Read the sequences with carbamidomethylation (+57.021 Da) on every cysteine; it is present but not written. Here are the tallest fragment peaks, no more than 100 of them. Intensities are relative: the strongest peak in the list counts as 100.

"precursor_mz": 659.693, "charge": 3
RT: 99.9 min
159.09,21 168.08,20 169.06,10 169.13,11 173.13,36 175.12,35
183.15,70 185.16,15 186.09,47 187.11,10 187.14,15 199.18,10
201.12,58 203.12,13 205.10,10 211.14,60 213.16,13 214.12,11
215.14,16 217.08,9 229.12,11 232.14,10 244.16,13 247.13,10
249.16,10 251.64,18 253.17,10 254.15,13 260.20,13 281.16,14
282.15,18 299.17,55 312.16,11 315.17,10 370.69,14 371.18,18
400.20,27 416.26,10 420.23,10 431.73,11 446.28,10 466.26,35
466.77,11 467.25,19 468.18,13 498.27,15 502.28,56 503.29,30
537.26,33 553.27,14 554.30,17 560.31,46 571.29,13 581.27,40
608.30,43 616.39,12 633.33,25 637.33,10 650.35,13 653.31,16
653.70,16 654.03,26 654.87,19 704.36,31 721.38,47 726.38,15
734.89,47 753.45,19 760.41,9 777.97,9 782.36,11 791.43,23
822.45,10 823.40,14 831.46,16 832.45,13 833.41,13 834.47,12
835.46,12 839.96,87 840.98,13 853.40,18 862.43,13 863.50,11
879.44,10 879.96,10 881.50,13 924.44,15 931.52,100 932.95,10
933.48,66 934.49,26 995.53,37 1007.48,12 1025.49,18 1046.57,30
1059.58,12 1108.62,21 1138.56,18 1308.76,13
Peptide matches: {"QGIPLCSLINQHLSGLAR": 0.99}
Mods: only the fixed ones | Chemical formula: C85H145N27O25S | Calculated monoisotopic mass: 1976.0626 Da | Cleavages seen: 12 of 17 | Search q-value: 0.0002 | Protein match: Phosducin-like protein 3 (Pdcl3, G3HHK4) | Protein positions: 124-141 | Species: Cricetulus griseus | Precursor neutral mass: 1976.057 Da | Order taken from the database: Q1-G2, S7-L8, H12-L13, G15-A17
Peak identities:
b(2)-H2O: 168.08
b(2)-NH3: 169.06
y(1): 175.12
b(2): 186.09
b(3)-H2O: 281.16
b(3)-NH3: 282.15
b(3): 299.17
int PLC: 371.18
y(4): 416.26
y(9)²⁺: 498.27
y(5): 503.29
y(15)³⁺: 560.31
int PLCSL: 571.29
prec-H2O³⁺: 653.70
prec-H2O³⁺ 13C: 654.03
y(12)²⁺: 654.87
y(13)-NH3²⁺: 726.38
y(13)²⁺: 734.89
y(7): 753.45
y(14)²⁺: 791.43
y(15)²⁺: 839.96
y(8)-H2O: 863.50
y(8): 881.50
y(9): 995.53
y(10): 1108.62
y(12): 1308.76

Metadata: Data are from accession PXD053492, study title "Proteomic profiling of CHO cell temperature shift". organism=Cricetulus griseus. Sample conditions: strain: CHO-K1 (monoclonal antibody producing); material: cells; medium: SFM-II; treatment: 37 °C (no shift). The sample was digested using trypsin. Spectra were acquired by HCD fragmentation; the instrument was Orbitrap Eclipse.